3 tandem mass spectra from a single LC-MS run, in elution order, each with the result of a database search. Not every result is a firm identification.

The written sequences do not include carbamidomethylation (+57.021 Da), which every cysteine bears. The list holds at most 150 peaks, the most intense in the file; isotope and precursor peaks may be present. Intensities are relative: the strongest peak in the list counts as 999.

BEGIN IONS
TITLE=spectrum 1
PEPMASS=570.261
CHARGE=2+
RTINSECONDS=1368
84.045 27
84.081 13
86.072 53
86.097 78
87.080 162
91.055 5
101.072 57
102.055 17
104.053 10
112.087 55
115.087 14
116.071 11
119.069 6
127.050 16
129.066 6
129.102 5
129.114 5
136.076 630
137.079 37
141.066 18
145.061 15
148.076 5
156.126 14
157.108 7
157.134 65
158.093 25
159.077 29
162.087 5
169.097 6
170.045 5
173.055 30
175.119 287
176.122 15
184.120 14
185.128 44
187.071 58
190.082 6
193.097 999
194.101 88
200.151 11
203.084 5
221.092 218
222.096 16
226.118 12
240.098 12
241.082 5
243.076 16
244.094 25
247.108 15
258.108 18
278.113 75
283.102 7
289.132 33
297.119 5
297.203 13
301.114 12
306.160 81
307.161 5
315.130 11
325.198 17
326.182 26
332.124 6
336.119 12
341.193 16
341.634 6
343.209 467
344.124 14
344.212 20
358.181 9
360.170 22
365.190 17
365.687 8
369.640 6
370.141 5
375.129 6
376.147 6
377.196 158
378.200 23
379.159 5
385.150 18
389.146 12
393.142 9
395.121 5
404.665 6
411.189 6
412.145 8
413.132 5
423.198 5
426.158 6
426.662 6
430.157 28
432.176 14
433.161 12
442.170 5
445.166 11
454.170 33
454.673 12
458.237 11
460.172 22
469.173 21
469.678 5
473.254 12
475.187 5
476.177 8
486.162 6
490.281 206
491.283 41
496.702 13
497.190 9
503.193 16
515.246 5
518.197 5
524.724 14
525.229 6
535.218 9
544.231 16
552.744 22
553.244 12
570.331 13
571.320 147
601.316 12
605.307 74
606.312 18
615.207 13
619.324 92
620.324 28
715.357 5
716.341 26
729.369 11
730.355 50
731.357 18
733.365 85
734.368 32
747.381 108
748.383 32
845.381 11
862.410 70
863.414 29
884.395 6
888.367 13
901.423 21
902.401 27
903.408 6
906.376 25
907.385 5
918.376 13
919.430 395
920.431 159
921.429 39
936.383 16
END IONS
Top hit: unidentified
Neutral mass: 1138.507 Da

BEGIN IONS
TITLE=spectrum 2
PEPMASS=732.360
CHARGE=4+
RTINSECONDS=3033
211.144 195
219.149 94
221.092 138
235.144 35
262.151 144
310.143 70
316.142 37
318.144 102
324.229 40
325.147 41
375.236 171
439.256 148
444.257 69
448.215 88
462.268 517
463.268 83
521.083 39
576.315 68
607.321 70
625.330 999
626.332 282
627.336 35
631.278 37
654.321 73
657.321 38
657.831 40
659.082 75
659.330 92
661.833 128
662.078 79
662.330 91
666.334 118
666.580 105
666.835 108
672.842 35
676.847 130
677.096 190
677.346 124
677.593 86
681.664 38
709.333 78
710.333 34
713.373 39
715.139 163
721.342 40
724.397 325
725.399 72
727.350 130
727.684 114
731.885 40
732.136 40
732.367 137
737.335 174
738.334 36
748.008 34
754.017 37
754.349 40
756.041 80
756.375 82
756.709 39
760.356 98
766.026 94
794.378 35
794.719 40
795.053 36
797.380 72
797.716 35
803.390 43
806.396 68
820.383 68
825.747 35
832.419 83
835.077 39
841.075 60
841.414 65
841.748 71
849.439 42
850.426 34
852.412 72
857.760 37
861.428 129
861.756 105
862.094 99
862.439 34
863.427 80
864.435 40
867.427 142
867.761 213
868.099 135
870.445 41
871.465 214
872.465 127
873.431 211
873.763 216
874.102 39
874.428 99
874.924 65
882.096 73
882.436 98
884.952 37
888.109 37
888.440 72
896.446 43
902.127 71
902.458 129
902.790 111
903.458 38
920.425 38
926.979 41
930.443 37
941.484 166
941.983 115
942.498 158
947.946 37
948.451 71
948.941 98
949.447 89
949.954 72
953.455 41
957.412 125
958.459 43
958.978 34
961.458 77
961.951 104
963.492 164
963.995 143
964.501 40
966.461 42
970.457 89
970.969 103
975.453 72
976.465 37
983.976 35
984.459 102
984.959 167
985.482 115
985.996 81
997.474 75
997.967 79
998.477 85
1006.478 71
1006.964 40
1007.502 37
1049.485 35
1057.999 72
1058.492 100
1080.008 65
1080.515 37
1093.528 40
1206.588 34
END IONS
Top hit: no peptide assigned
Neutral mass: 2925.411 Da

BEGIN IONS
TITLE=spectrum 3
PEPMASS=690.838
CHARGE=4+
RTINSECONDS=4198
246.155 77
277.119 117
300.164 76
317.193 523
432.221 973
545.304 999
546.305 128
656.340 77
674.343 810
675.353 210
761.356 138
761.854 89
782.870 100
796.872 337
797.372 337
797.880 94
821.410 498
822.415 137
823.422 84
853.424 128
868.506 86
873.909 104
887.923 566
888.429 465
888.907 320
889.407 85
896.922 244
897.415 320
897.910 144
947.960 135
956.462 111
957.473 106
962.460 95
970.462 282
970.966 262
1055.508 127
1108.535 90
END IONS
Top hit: KIAQWQLVDSNAEALSFFELDAAR with a calcium ion in place of two protons (+37.947 Da) (unlocalised), probability 0.40
Neutral mass: 2759.323 Da
Ion assignments: 246.155 -> y2, 277.119 -> internal FE, 300.164 -> y3-NH3, 317.193 -> y3, 432.221 -> y4, 545.304 -> y5, 546.305 -> y5 isotope, 656.340 -> y6-H2O, 674.343 -> y6, 761.356 -> b13++, 761.854 -> b13++ isotope, 796.872 -> b14++, 797.372 -> b14++ isotope, 797.880 -> b14++ 2nd isotope, 821.410 -> y7, 822.415 -> y7 isotope, 823.422 -> y7 2nd isotope, 853.424 -> b15++, 868.506 -> b7, 887.923 -> b16-H2O++, 888.429 -> b16-H2O++ isotope, 896.922 -> b16++, 970.462 -> b17++, 970.966 -> b17++ isotope, 1055.508 -> y9, 1108.535 -> b19++

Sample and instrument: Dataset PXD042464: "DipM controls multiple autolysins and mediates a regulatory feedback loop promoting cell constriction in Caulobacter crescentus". The sample derives from Caulobacter vibrioides. Conditions of this sample: strain: NA1000 derivative; material: cells; extract: anti-FLAG co-immunoprecipitation after formaldehyde crosslinking. The digesting enzyme was trypsin. Instrument: Q Exactive Plus (fragmentation by HCD).